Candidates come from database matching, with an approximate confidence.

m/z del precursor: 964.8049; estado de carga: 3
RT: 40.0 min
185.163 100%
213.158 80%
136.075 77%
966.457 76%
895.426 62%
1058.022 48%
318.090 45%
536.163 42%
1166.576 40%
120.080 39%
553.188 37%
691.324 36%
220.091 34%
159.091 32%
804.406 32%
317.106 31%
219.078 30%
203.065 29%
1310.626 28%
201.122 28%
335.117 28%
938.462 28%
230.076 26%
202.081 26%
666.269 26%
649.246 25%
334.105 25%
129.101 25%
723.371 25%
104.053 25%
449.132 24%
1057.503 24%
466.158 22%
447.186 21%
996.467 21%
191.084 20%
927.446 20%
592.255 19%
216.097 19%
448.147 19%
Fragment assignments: 220.091 y2 +NS, 335.117 y3 +D, 466.158 y4 +M, 553.188 y5 +S, 666.269 y6 +L, 213.158 b2 +VL, 691.324 b6, 804.406 b7 +I, 202.081 y2-H2O, 203.065 y2-NH3, 317.106 y3-H2O, 318.090 y3-NH3, 448.147 y4-H2O, 449.132 y4-NH3, 536.163 y5-NH3, 649.246 y6-NH3, 185.163 a2, 191.084 SM-CO internal, 201.122 IS internal, 216.097 SQ internal, 219.078 SM internal, 230.076 DN internal, 334.105 SMD internal, 447.186 LSMD internal, 104.053 immonium M, 136.075 immonium Y
Top candidate: VLYDAEISQIHQSVTDTNVILSMDNS [fairly high]
Modifications: none; Chemical formula: C123H198N32O46S; Theoretical neutral mass: 2891.3859 Da; Precursor error: +2.4 ppm; Neutral mass: 2891.393 Da; Cleavage: one end was not made by the enzyme

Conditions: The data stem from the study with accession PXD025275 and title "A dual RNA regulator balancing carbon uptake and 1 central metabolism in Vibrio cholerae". The sample material stems from Vibrio cholerae O1 biovar El Tor str. N16961. Sample details: material: cell lysate immunoprecipitate; genotype: wild type with SPA-tagged vcdP over-expression plasmid; treatment: anti-FLAG pull-down; medium: LB; time: mid-log phase. Peptides were produced with trypsin as the protease. The instrument was Q Exactive Plus, and the fragmentation method was HCD.